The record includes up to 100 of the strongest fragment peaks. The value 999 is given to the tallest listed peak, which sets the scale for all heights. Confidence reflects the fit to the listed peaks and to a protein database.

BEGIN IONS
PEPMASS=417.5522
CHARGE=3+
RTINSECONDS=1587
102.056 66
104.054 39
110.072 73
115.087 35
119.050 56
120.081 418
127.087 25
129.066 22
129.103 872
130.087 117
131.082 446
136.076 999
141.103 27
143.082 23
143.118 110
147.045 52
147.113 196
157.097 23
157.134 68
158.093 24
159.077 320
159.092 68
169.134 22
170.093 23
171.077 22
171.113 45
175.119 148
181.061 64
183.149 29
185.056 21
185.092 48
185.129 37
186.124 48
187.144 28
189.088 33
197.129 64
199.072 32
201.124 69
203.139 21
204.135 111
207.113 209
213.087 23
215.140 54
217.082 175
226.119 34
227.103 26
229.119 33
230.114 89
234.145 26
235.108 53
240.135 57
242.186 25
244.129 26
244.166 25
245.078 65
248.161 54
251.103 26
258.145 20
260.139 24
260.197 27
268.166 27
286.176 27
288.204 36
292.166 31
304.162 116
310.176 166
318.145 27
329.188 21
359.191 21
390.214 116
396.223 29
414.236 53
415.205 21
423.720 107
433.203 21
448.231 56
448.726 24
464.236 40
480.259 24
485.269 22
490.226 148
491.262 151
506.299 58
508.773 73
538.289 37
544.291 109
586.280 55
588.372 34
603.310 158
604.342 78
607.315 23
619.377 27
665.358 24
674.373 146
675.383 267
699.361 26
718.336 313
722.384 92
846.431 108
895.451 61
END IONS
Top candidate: YAGLKDLGEER
Reliability: confident, 99%
Modifications: none; Elemental formula: C54H87N15O19; Precursor error: +3.6 ppm; Bonds covered: 10 of 10; From protein: Spectrin beta chain (LOC116290061, A0A6P8HCV3); Observed mass: 1249.635 Da; Specificity: one end was not made by the enzyme
Marked peaks: y1+ at 175.119 | y2+ at 304.162 | y3+ at 433.203 | y4+ at 490.226 | y5+ at 603.310 | y6+ at 718.336 | y7+ at 846.431 | y7++ at 423.720 | y8++ at 480.259 | y9++ at 508.773 | y10++ at 544.291 | b2+ at 235.108 | y1-NH3+ at 158.093 | y5-NH3+ at 586.280 | y7-NH3++ at 415.205 | a2+ at 207.113 | int(GLKD) at 414.236 | E immonium at 102.056 | Y immonium at 136.076

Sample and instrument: The sample material stems from Actinia fragacea. The sample: extract: SDT buffer protein extract, trypsin digest. enzyme=trypsin. The instrument was Q Exactive HF, and the fragmentation method was HCD.